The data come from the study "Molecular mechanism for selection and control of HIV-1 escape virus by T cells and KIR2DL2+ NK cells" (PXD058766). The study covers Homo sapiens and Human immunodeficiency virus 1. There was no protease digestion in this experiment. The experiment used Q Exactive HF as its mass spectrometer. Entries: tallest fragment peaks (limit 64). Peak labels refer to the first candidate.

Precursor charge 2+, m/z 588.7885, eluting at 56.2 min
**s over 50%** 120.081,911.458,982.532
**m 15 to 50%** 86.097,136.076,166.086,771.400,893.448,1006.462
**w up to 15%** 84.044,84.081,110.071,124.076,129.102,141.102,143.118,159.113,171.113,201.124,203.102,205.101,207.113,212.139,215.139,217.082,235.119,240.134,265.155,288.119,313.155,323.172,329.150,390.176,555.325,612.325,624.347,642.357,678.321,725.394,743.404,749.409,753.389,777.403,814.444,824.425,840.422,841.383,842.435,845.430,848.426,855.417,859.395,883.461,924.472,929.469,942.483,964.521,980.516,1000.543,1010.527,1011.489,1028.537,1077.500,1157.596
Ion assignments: 166.086 y1 +F, 329.150 y2 +Y, 859.395 y7, 1006.462 y8 +F, 1077.500 y9 +A, 171.113 b2 +VA, 848.426 b8, 1011.489 b9 +Y, 841.383 y7-H2O, 323.172 b6-NH3(2+), 143.118 a2, 288.119 int. TGE, 84.044 E-H2O immonium, 120.081 F immonium, 136.076 Y immonium
Candidates:
* VAFSRTGEYF: 0.99
Elemental formula: C55H77N13O16
Precursor error: +1.1 ppm
Matched intensity: 32%
Bonds covered: 5 of 9
Protein: POC1 centriolar protein homolog A (POC1A, Q8NBT0)
Location: 277-286
Measured neutral mass: 1175.562 Da
Residues whose order the peaks leave open: S4-E8